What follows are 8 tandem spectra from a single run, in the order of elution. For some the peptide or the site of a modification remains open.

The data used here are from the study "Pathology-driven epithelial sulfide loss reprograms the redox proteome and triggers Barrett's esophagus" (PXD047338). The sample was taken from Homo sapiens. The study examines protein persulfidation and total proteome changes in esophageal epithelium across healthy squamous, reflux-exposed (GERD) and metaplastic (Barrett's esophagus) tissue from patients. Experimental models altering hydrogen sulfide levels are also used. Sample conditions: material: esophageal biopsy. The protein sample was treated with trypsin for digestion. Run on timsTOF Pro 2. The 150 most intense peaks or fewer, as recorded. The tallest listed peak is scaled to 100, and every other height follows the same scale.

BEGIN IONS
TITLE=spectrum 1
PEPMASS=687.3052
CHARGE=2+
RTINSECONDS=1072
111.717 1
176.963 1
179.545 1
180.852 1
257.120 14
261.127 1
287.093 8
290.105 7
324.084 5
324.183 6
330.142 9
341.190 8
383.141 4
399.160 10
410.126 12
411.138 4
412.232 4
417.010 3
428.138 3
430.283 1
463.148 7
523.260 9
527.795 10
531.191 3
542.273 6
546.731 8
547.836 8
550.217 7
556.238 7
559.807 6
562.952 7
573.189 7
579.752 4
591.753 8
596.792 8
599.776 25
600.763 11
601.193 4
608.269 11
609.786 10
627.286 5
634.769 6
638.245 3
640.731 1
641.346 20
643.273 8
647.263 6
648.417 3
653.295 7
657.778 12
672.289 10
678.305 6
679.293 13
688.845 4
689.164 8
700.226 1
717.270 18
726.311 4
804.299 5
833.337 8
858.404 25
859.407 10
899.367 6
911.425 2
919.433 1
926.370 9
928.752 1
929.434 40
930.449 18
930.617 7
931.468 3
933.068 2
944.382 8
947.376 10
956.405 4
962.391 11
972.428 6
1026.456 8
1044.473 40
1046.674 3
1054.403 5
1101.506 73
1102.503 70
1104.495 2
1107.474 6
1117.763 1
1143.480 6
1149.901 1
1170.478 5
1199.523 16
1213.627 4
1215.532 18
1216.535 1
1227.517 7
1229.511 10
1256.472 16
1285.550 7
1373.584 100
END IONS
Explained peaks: 1101.506 (y10), 1102.503 (y10 isotope), 1044.473 (y9), 929.434 (y8), 858.404 (y7), 1215.532 (y11), 608.269 (y11²⁺), 962.391 (b9), 859.407 (y7 isotope), 523.260 (y5-H2O), 330.142 (b4), 341.190 (y3), 1026.456 (y9-H2O), 833.337 (b8), 944.382 (b9-H2O), 643.273 (y12-NH3²⁺), 1285.550 (y12-NH3), 1227.517 (b12), 678.305 (prec-H2O²⁺), 1170.478 (b11), 412.232 (y4), 428.138 (b5-NH3), 911.425 (y8-H2O), 1216.535 (y11 isotope)
Top candidate: ASNGDAW[Dioxidation]VEAHGK - 0.90
Molecular formula: C57H84N18O22
Backbone bonds with an ion: 10 of 12
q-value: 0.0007
Species: Homo sapiens
Observed mass: 1372.596 Da

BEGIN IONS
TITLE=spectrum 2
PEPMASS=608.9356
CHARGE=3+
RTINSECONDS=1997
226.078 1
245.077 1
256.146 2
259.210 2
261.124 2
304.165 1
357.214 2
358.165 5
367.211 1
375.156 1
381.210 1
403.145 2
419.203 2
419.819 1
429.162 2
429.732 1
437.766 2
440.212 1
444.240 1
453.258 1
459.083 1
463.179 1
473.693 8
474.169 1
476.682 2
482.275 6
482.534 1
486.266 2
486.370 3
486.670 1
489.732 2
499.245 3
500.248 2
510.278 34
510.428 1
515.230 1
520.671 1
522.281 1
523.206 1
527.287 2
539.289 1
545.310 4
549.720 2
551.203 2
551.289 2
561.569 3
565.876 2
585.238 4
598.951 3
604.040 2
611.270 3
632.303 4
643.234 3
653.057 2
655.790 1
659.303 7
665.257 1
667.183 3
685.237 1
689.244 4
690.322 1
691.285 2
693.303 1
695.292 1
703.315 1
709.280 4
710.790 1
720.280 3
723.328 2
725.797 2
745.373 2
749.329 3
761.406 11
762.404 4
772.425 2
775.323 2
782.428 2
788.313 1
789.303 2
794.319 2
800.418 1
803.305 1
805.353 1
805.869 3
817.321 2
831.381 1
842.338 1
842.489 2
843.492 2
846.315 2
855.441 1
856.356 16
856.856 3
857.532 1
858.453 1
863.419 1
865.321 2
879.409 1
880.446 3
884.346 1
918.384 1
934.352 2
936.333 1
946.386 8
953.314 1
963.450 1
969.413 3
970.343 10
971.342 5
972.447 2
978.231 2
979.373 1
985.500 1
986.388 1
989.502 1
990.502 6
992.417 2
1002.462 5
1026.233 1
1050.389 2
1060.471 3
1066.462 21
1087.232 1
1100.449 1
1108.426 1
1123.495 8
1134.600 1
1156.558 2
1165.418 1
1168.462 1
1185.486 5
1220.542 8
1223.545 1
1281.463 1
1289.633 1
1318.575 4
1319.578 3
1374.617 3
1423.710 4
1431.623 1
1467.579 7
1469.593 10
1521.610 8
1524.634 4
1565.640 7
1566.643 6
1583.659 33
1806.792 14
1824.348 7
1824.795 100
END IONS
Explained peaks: no assignments
Top candidate: none found
Observed mass: 1823.785 Da

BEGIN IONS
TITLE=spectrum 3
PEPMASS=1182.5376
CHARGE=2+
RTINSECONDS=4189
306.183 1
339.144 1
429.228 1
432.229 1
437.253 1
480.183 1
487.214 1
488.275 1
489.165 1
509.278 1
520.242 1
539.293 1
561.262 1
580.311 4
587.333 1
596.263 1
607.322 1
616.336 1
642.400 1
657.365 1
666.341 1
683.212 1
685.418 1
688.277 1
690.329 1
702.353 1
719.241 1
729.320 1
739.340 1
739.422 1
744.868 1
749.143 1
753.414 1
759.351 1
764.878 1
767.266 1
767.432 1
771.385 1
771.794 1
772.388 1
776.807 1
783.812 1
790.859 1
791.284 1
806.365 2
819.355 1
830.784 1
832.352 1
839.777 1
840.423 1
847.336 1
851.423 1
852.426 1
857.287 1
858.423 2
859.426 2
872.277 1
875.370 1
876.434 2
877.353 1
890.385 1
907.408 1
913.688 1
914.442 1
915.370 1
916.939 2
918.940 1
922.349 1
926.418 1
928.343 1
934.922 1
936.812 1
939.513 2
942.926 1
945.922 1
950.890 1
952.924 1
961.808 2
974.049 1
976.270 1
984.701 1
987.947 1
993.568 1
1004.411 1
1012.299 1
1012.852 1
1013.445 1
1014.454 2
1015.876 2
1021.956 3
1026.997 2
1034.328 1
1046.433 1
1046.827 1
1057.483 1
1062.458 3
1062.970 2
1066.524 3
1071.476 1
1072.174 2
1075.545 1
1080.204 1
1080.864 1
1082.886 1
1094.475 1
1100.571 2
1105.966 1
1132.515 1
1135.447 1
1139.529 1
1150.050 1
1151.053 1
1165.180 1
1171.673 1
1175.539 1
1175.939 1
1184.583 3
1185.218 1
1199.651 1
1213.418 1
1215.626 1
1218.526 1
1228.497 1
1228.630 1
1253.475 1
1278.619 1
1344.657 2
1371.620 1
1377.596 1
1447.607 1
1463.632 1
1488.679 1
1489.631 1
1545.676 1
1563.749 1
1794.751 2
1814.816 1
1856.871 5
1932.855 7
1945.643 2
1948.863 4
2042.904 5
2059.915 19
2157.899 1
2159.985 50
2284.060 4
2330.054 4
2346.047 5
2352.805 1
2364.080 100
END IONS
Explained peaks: 2364.080 (prec), 2159.985 (b20), 1932.855 (b18), 2042.904 (b19-H2O), 1021.956 (b19-H2O²⁺), 858.423 (b9-H2O), 876.434 (b9), 859.426 (b9-H2O isotope), 1344.657 (b13), 432.229 (y3), 702.353 (b7), 771.385 (b8-H2O), 561.262 (y4), 1071.476 (b20-H2O²⁺), 1488.679 (y12), 1215.626 (b12), 915.370 (y7-H2O), 772.388 (b8-H2O isotope), 429.228 (b4), 875.370 (y15²⁺), 819.355 (y6)
Top candidate: SLVESVSSSPNKESNEEEQVW - 0.35
Observed mass: 2363.061 Da

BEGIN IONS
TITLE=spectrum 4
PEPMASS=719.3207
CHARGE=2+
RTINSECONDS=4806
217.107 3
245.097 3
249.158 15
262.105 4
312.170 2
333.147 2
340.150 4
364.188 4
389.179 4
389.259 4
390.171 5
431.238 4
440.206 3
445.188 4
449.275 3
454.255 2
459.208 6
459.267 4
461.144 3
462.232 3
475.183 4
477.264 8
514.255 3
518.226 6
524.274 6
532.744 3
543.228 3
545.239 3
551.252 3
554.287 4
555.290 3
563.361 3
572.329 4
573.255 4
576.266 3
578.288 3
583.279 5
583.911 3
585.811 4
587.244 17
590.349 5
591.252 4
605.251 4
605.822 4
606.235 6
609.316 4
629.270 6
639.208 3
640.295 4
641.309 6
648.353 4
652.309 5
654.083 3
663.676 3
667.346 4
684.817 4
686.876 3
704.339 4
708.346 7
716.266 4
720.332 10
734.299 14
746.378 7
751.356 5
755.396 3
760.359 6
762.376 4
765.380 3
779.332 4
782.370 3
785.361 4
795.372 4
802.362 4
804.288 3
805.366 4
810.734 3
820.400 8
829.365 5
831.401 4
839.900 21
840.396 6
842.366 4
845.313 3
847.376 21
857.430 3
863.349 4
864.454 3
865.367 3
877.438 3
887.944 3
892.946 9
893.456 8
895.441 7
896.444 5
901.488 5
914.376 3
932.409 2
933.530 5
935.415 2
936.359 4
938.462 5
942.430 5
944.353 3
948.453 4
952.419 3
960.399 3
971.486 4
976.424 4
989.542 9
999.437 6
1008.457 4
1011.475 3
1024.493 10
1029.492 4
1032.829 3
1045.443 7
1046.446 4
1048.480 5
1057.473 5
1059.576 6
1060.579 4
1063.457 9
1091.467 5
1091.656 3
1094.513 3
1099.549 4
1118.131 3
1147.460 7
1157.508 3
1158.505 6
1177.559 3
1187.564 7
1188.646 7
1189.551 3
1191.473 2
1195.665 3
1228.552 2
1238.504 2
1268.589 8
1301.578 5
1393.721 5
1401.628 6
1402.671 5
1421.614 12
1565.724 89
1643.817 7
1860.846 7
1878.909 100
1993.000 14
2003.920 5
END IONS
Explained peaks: 847.376 (b7), 734.299 (b6), 1063.457 (b9), 1045.443 (b9-H2O), 606.235 (b5), 459.208 (b4), 1091.467 (y9-NH3), 829.365 (b7-H2O), 1046.446 (b9-H2O isotope), 445.188 (y4-NH3), 704.339 (y6), 976.424 (b8), 573.255 (y5-H2O), 262.105 (y2), 591.252 (y5)
Top candidate: TDLEM[Oxidation]QIESLNE - 0.90
Molecular formula: C58H96N14O26S
Backbone bonds with an ion: 7 of 11
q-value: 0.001
Observed mass: 1436.627 Da
Specificity: one end was not made by the enzyme

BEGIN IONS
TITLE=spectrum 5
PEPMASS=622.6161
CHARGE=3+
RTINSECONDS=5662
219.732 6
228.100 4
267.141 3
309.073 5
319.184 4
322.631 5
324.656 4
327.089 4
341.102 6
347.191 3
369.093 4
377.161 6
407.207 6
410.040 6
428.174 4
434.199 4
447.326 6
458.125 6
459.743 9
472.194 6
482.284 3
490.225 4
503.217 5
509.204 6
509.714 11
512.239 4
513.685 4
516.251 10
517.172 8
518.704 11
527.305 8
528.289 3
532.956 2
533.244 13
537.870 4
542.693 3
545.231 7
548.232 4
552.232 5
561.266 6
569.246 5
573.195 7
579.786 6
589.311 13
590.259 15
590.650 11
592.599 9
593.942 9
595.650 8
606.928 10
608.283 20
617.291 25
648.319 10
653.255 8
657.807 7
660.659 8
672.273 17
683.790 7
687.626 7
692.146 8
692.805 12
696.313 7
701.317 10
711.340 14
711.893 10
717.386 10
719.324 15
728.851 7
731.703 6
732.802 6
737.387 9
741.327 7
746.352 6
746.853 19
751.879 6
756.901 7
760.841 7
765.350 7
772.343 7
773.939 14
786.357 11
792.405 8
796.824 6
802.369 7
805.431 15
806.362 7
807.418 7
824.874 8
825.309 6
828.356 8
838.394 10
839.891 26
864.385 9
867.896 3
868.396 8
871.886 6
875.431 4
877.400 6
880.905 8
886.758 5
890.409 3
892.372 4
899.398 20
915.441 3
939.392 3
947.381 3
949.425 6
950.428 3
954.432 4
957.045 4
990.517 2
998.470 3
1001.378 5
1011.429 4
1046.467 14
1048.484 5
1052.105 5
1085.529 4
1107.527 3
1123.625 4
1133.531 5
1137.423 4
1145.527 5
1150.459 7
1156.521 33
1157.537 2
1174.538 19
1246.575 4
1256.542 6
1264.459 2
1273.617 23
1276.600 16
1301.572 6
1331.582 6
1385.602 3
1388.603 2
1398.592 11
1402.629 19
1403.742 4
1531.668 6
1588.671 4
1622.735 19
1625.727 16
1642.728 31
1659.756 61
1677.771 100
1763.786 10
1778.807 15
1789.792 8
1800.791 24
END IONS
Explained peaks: 1677.771 (y15), 1659.756 (y15-H2O), 1156.521 (y10-H2O), 1273.617 (y11), 899.398 (y8), 1402.629 (y12-H2O), 1174.538 (y10), 1778.807 (y16), 1046.467 (y9), 880.905 (y16-H2O²⁺), 828.356 (y7), 802.369 (b8-H2O), 741.327 (y6), 746.352 (y13²⁺), 949.425 (b9-H2O), 1256.542 (y11-NH3), 434.199 (internal-QFAS), 228.100 (b3-H2O), 428.174 (b5-H2O), 347.191 (y3), 950.428 (b9-H2O isotope)
Top candidate: STGEAFVQFASQEIAEK and an aluminium ion in place of three protons (+23.958 Da), position not fixed by the fragments - 0.90
Observed mass: 1864.826 Da

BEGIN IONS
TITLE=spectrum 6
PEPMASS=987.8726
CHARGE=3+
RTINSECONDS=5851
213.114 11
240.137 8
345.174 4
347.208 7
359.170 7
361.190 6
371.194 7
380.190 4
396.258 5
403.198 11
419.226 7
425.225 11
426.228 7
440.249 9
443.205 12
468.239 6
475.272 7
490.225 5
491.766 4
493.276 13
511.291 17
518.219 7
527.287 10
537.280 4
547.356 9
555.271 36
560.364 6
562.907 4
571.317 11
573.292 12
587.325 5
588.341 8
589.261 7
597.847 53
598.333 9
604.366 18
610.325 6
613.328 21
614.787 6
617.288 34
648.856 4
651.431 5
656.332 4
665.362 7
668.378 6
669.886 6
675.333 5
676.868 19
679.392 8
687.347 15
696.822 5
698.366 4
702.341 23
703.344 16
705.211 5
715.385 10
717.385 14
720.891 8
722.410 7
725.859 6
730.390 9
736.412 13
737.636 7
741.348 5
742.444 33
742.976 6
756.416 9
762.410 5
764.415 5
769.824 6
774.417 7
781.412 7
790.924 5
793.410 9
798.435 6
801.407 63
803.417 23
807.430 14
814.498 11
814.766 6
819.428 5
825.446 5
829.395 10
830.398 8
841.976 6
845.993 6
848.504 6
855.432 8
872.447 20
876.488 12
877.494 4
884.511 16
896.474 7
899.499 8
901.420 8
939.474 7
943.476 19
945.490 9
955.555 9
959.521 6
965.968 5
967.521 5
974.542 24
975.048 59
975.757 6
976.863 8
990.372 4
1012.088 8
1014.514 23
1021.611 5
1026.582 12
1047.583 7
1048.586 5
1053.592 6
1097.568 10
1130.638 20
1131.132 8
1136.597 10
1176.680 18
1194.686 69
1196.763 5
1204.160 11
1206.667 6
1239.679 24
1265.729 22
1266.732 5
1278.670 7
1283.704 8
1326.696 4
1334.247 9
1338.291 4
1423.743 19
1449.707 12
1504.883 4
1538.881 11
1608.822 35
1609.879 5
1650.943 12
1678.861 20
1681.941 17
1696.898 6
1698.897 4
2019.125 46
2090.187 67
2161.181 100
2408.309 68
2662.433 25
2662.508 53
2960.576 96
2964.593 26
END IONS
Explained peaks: 2161.181 (y25), 1194.686 (y13), 2090.187 (y24), 801.407 (b8), 597.847 (y13²⁺), 2019.125 (y23), 555.271 (b6), 742.444 (y7), 2662.433 (y30), 1239.679 (y28²⁺), 974.542 (y22²⁺), 1014.514 (b11), 702.341 (b7), 1265.729 (y14), 1678.861 (b19-H2O), 1130.638 (y26²⁺), 872.447 (b9), 943.476 (b10), 1423.743 (b16), 1176.680 (y13-H2O), 884.511 (y9), 703.344 (b7 isotope), 1026.582 (y11), 876.488 (y20²⁺), 1538.881 (y17), 403.198 (internal-PSAF), 1204.160 (y27²⁺), 955.555 (y10), 1131.132 (y26²⁺ isotope), 1696.898 (b19), 396.258 (internal-PAKV), 1609.879 (y18), 1266.732 (y14 isotope), 345.174 (internal-AATT)
Top candidate: LADPSAFVAAAPVAAATTAAPAAAAAPAKVEAK - 0.99
Molecular formula: C133H217N35O41
Backbone bonds with an ion: 17 of 32
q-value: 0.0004
Species: Homo sapiens
Observed mass: 2960.596 Da
Specificity: one end was not made by the enzyme

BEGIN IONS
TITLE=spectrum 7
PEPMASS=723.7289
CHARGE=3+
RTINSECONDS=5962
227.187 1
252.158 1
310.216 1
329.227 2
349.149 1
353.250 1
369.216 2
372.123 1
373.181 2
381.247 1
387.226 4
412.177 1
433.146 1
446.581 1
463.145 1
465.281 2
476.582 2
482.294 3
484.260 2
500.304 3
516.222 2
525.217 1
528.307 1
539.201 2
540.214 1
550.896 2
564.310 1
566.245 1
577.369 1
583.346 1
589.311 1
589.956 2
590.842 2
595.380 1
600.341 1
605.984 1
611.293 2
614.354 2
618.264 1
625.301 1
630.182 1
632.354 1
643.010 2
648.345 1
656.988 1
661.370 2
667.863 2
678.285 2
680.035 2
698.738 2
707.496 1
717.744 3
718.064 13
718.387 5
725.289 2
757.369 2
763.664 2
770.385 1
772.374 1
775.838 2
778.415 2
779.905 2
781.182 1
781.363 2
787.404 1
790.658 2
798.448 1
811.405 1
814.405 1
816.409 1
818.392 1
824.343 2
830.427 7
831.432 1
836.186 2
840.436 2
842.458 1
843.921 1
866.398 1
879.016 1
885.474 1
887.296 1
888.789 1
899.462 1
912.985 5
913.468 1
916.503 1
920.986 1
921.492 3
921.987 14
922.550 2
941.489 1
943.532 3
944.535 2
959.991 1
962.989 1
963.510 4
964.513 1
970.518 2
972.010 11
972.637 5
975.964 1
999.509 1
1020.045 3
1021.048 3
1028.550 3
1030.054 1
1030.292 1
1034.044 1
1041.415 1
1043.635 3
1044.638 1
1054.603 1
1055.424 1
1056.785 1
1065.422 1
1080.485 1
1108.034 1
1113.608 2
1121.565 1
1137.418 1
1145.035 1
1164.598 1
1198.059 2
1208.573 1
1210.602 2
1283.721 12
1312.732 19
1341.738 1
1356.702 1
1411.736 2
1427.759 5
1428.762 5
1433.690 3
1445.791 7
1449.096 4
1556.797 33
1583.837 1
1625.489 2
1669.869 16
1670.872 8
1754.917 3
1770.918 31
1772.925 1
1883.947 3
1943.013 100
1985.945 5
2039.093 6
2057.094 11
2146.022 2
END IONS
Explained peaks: 1943.013 (y17), 1556.797 (y13), 1770.918 (y15), 1312.732 (y11), 1669.869 (y14), 718.064 (prec-NH3³⁺), 972.010 (y17²⁺), 1670.872 (y14 isotope), 830.427 (y7), 2039.093 (y18-NH3), 1428.762 (y12 isotope), 912.985 (y16-NH3²⁺), 1427.759 (y12), 963.510 (y17-NH3²⁺), 1020.045 (y18-NH3²⁺), 943.532 (y8), 1028.550 (y18²⁺), 921.492 (y16²⁺), 482.294 (b5-H2O), 717.744 (prec-H2O³⁺), 500.304 (b5), 590.842 (y10-H2O²⁺), 944.535 (y8 isotope), 661.370 (b12-H2O²⁺), 840.436 (b8-NH3), 648.345 (y11-NH3²⁺), 770.385 (y13-NH3²⁺), 962.989 (y17-H2O²⁺), 564.310 (b10²⁺), 831.432 (y7 isotope), 310.216 (b3-H2O), 381.247 (b4-H2O), 595.380 (b6-H2O)
Top candidate: ILTATIEN[Deamidated]NRVILEIDNAR - 0.80 / ILTATIENN[Deamidated]RVILEIDNAR - 0.05
Species: Homo sapiens
Observed mass: 2168.165 Da

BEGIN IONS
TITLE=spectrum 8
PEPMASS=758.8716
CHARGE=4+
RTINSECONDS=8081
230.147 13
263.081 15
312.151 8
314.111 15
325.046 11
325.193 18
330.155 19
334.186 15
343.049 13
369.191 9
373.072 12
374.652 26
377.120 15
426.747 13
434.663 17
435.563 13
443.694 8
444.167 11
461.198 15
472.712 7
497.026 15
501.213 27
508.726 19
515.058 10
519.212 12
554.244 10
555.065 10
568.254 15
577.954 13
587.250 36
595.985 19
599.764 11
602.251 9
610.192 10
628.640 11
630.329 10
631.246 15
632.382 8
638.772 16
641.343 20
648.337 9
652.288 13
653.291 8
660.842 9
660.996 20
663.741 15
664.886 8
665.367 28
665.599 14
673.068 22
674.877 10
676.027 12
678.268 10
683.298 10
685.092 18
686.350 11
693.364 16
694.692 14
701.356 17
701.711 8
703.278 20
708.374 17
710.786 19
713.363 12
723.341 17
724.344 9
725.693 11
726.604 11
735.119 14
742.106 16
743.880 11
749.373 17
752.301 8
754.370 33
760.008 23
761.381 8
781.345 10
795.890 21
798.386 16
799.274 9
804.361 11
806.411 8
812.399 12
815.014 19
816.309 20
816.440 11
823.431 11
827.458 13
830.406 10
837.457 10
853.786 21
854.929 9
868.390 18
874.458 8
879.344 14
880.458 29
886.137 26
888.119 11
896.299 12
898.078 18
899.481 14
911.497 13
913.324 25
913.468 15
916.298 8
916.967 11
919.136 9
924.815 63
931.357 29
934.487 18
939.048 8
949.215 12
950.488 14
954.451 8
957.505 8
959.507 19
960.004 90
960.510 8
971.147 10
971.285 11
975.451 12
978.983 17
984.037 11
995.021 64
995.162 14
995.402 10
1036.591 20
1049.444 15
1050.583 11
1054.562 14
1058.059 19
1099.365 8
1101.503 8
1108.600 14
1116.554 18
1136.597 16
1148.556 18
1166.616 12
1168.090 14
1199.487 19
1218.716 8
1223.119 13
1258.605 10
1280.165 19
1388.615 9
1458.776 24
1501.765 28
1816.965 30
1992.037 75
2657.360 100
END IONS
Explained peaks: 995.021 (y17²⁺), 587.250 (b5), 754.370 (prec-H2O⁴⁺), 1816.965 (y15), 931.357 (b8), 886.137 (y23³⁺), 913.324 (b8-H2O), 795.890 (y13²⁺), 853.786 (y22³⁺), 1036.591 (y8), 1280.165 (y22²⁺), 959.507 (y16²⁺), 1199.487 (b11-NH3), 377.120 (b3), 950.488 (y16-H2O²⁺), 1108.600 (y19²⁺)
Top candidate: NM[Oxidation]DPLN[Deamidated]DNIATLLHQSSDKFVSELWK - 0.30 / NM[Oxidation]DPLNDN[Deamidated]IATLLHQSSDKFVSELWK - 0.25 / NM[Oxidation]DPLNDNIATLLHQSSDKFVSELWK selected as M+1 - 0.10
Observed mass: 3031.457 Da